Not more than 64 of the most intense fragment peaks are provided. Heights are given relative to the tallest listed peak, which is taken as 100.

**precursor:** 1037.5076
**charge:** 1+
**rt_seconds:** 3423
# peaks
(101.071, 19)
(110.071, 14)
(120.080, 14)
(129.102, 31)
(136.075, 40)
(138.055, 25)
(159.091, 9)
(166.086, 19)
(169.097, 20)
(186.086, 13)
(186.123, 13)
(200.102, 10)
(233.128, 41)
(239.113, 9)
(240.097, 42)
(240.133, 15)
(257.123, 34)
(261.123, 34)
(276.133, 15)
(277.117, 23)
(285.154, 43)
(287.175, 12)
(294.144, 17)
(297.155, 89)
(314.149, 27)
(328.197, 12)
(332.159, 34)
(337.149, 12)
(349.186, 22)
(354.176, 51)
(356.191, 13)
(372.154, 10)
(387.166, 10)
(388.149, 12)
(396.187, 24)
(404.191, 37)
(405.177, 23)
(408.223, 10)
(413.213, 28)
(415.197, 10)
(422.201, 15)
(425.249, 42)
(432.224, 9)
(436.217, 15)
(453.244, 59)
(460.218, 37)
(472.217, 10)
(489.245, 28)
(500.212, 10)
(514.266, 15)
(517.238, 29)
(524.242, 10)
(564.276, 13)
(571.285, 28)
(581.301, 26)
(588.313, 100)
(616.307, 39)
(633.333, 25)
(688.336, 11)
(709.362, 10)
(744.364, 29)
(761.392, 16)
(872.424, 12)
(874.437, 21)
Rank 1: YPAQGVQQF (99%)
Formula: C48H68N12O14; Matched intensity: 61%; Precursor neutral mass: 1036.500 Da
Annotation:
101.071	Q immonium
120.080	F immonium
136.075	Y immonium
166.086	y1
233.128	a2
257.123	AQG internal
261.123	b2
276.133	y2-H2O
285.154	QGV internal
294.144	y2
297.155	PAQ internal
332.159	b3
354.176	PAQG internal
356.191	VQQ internal
404.191	y3-H2O
413.213	QGVQ internal
422.201	y3
432.224	a4
453.244	PAQGV internal
460.218	b4
489.245	a5
500.212	b5-NH3
517.238	b5
581.301	PAQGVQ internal
588.313	a6
616.307	b6
744.364	b7
872.424	b8
874.437	y8

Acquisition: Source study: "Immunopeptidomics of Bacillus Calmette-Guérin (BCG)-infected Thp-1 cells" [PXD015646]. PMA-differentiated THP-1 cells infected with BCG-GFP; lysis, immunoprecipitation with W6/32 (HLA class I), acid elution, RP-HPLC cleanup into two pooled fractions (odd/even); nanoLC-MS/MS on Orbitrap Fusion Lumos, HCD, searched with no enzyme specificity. Sample conditions: organism: Homo sapiens infected with Mycobacterium bovis BCG; strain: THP-1; material: macrophage-like cells (PMA-differentiated); treatment: infection with BCG-GFP; extract: HLA class I-bound peptides (W6/32 immunoprecipitation); fraction: pooled even HPLC fractions. Proteolytic digestion was not part of the sample preparation. For these measurements the instrument was Orbitrap Fusion Lumos.